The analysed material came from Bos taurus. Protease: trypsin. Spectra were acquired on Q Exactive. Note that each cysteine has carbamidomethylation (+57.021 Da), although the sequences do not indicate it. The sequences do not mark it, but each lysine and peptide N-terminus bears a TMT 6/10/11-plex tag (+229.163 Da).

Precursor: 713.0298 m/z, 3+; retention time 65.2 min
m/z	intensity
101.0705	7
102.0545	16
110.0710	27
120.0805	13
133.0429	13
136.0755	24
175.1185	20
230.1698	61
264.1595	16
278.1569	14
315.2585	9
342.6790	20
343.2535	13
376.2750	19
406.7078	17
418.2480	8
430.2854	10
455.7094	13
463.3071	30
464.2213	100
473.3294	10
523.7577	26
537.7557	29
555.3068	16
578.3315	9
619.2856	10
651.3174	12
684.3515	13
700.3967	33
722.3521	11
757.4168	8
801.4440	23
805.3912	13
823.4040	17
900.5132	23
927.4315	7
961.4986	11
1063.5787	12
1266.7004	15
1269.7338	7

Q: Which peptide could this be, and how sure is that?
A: {"STHEQDFYVTPETVVR": "99%"}

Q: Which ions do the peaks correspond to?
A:
mz,ion
101.0705,Imm-Q
102.0545,Imm-E
110.0710,Imm-H
120.0805,Imm-F
136.0755,Imm-Y
175.1185,y1
230.1698,whole tag
278.1569,b3^2
342.6790,b4^2
406.7078,b5^2
418.2480,b2
455.7094,b6-NH3^2
464.2213,b6^2
537.7557,b7^2
555.3068,b3
619.2856,b8^2
684.3515,b4
700.3967,y6
801.4440,y7
900.5132,y8
927.4315,b6
1063.5787,y9

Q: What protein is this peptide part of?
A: Plasma serine protease inhibitor (SERPINA5, Q9N2I2), residues 213 to 228.

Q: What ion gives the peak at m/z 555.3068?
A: Ion: b3. m/z: 555.3068. Corresponds to the first 3 residues (STH), charge 1+.